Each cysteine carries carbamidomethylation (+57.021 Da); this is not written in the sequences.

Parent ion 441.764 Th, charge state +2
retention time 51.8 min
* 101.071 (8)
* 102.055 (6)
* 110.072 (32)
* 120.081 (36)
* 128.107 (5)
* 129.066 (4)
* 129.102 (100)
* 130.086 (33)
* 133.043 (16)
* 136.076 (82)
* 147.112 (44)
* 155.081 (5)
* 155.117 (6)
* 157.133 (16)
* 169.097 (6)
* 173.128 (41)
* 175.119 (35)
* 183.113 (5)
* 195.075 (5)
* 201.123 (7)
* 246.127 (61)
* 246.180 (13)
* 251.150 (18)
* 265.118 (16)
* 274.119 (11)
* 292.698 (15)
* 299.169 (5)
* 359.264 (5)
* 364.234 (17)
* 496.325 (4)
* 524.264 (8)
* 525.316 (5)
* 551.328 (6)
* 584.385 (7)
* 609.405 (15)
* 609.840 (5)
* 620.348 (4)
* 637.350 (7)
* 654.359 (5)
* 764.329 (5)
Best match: CLIHIVK
Confidence in the match: very strong
Elemental formula: C40H71N11O9S
Monoisotopic mass: 881.5157 Da
Explained intensity: 51%
Protein match: RRP12-like protein (Rrp12, Q6P5B0)
Location: 840-846
Organism: Mus musculus
Neutral mass: 881.513 Da
Ion assignments:
* 101.071 (8) = none
* 102.055 (6) = none
* 110.072 (32) = imm H
* 120.081 (36) = none
* 128.107 (5) = none
* 129.066 (4) = none
* 129.102 (100) = y1-H2O
* 130.086 (33) = y1-NH3
* 133.043 (16) = a1
* 136.076 (82) = none
* 147.112 (44) = y1
* 155.081 (5) = none
* 155.117 (6) = none
* 157.133 (16) = none
* 169.097 (6) = none
* 173.128 (41) = none
* 175.119 (35) = none
* 183.113 (5) = none
* 195.075 (5) = none
* 201.123 (7) = none
* 246.127 (61) = a2
* 246.180 (13) = y2
* 251.150 (18) = none
* 265.118 (16) = none
* 274.119 (11) = b2
* 292.698 (15) = none
* 299.169 (5) = none
* 359.264 (5) = y3
* 364.234 (17) = internal LIH
* 496.325 (4) = y4
* 524.264 (8) = b4
* 525.316 (5) = none
* 551.328 (6) = none
* 584.385 (7) = none
* 609.405 (15) = y5
* 609.840 (5) = none
* 620.348 (4) = none
* 637.350 (7) = b5
* 654.359 (5) = none
* 764.329 (5) = none

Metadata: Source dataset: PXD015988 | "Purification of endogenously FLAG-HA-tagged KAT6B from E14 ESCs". Source organism: Mus musculus. Sample details: strain: E14 embryonic stem cells; material: nuclear extract; genotype: endogenous N-terminal FLAG-HA-tagged Kat6b; treatment: FLAG affinity purification, bait KAT6B; extract: anti-FLAG pull-down eluate, in-gel trypsin digest. The proteins were cleaved with trypsin. Which instrument and fragmentation? Orbitrap Fusion Lumos and HCD.